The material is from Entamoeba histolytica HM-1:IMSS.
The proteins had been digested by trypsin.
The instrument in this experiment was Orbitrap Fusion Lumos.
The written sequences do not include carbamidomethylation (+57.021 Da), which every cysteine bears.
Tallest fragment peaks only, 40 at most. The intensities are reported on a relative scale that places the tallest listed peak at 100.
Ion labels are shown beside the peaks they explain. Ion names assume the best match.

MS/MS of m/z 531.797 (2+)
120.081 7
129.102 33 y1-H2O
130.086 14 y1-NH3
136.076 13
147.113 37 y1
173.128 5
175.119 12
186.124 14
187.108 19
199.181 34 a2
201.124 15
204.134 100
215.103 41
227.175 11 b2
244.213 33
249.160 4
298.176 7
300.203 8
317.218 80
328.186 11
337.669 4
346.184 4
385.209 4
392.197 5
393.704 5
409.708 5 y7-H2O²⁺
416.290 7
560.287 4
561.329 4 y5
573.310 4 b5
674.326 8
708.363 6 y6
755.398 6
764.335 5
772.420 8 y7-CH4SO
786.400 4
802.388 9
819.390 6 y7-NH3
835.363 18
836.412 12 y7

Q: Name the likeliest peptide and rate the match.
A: IIQM[+15.9949]ATLEK
How sure: 99%
Other candidates: -